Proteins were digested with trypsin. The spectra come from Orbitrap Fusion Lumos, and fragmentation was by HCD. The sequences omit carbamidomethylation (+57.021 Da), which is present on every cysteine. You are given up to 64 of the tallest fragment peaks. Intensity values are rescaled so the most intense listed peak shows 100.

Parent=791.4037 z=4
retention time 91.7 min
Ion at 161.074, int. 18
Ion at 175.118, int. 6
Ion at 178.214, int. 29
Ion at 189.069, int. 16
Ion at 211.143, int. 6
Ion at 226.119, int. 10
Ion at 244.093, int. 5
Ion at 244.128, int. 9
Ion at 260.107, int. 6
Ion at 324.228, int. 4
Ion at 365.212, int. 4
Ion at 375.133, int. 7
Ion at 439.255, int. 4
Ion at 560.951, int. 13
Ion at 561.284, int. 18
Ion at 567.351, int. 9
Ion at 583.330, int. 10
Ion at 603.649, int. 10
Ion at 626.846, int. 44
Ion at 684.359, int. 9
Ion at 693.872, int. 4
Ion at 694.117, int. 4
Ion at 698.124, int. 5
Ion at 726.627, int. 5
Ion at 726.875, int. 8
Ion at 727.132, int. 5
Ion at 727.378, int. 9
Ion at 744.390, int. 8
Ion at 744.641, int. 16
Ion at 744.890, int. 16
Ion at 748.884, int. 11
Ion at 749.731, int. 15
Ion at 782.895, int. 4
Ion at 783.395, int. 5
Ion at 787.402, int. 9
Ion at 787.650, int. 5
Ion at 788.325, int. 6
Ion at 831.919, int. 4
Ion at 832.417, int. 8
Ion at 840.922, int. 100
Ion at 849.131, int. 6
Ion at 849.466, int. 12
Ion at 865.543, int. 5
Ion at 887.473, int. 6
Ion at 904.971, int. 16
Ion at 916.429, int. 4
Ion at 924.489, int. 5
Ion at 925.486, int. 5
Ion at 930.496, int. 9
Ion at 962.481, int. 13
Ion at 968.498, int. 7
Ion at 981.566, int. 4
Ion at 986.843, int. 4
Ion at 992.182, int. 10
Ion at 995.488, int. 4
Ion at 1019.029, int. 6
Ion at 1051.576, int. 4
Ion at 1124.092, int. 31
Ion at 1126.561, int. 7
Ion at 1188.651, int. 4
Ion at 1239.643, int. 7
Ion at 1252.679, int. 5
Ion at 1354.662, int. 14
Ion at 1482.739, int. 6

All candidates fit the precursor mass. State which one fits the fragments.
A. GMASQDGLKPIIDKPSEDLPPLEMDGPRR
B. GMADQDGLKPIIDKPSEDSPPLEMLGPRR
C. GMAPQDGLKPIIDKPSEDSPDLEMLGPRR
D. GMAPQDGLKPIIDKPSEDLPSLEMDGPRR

Chosen: B (GMADQDGLKPIIDKPSEDSPPLEMLGPRR). Ion types: b and y; matched: 5 for A, 27 for B, 7 for C and 6 for D.

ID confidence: 99%
Interpreted peaks:
175.118 → y1
365.212 → y6^2+
583.330 → y10^2+
1252.679 → y11
626.846 → y11^2+
684.359 → y12^2+
748.884 → y13^2+
840.922 → y15^2+
560.951 → y15^3+
904.971 → y16^2+
603.649 → y16^3+
962.481 → y17^2+
1019.029 → y18^2+
1124.092 → y20^2+
749.731 → y20^3+
849.131 → y23^3+
887.473 → y24^3+
968.498 → y26^3+
726.627 → y26^4+
992.182 → y27^3+
744.390 → y27^4+
189.069 → b2
260.107 → b3
375.133 → b4
788.325 → b8
916.429 → b9
1126.561 → b11
1239.643 → b12
1354.662 → b13
1051.576 → y9-17
783.395 → y14-18^2+
831.919 → y15-18^2+
832.417 → y15-17^2+
161.074 → a2
211.143 → int(PI)
244.093 → int(DQ)
244.128 → int(DK)
324.228 → int(PII)
439.255 → int(PIID)
567.351 → int(PIIDK)
561.284 → y15^3+ isotope
726.875 → y26^4+ isotope
727.132 → y26^4+ 2nd isotope
727.378 → y26^4+ 3rd isotope
744.641 → y27^4+ isotope
744.890 → y27^4+ 2nd isotope
849.466 → y23^3+ isotope